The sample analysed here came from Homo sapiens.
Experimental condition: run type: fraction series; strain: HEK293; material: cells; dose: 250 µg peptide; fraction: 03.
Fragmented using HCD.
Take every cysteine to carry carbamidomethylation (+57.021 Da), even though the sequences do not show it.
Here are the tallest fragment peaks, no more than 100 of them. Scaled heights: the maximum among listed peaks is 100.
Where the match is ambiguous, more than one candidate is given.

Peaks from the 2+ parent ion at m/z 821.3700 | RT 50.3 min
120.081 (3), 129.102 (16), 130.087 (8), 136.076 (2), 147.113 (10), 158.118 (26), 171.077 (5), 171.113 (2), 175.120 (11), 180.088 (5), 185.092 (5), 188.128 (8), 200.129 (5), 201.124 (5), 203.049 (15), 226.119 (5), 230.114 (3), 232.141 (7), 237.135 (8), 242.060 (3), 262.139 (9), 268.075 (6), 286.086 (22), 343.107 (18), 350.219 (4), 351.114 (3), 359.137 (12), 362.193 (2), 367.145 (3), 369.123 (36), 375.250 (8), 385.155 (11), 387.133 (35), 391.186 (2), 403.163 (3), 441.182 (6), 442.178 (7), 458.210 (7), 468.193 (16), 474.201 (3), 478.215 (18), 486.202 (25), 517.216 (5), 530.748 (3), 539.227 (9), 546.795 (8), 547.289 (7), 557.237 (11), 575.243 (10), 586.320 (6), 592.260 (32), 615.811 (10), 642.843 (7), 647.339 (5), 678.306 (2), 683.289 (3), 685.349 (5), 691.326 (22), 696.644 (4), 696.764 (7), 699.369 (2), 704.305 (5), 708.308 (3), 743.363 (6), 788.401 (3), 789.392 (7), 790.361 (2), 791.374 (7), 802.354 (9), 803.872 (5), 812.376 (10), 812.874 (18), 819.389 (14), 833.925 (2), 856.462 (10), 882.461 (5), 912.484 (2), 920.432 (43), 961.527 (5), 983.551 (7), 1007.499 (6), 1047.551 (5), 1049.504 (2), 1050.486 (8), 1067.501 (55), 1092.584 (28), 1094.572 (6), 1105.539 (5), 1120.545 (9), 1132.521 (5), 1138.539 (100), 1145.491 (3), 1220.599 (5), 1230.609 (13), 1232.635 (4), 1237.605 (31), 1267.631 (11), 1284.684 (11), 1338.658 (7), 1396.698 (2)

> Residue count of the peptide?
14 residues.

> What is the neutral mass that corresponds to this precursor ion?
Subtract 1.00728 from the m/z and multiply the result by 2: 1640.725 Da.

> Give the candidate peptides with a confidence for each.
(+42.01)-CTTVAFTQVNSEDK - probable, 90%

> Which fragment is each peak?
120.081 Imm-F
129.102 y1-H2O+
130.087 y1-NH3+
147.113 y1+
171.113 VA internal
201.124 TV internal
203.049 b1+
230.114 TQ internal
262.139 y2+
286.086 b2-H2O+
387.133 b3-H2O+
391.186 y3+
478.215 y4+
486.202 b4-H2O+
557.237 b5-H2O+
575.243 b5+
592.260 y5+
691.326 y6+
704.305 b6-H2O+
802.354 y7-NH3+
812.376 p-H2O++
812.874 p-NH3++
819.389 y7+
920.432 y8+
1049.504 y9-H2O+
1050.486 b9+
1067.501 y9+
1120.545 y10-H2O+
1138.539 y10+
1220.599 y11-NH3+
1237.605 y11+
1338.658 y12+

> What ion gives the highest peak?
What appears at m/z 1138.539 is y10+, namely the last 10 residues (AFTQVNSEDK), charge 1+.

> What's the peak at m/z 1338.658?
Assignment for m/z 1338.658: y12+, i.e. the last 12 residues (TVAFTQVNSEDK), charge 1+.